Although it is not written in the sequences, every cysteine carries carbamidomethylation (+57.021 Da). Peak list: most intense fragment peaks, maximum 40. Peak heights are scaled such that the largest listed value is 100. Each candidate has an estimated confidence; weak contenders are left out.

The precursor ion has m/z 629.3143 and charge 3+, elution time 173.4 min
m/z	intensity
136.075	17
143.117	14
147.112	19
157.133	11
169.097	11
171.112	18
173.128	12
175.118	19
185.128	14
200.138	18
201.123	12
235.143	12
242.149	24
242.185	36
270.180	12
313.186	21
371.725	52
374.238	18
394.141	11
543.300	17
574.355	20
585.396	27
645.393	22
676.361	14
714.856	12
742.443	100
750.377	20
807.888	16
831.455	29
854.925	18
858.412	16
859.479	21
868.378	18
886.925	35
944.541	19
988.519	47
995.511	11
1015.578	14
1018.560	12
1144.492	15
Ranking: unassigned
Precursor neutral mass: 1884.921 Da

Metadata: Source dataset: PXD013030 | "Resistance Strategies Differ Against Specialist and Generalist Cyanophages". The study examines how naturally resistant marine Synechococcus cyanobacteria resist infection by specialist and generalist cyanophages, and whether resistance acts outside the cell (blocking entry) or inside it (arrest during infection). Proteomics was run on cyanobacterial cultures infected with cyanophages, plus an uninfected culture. The protease here was trypsin. Which instrument and fragmentation? Q Exactive and HCD.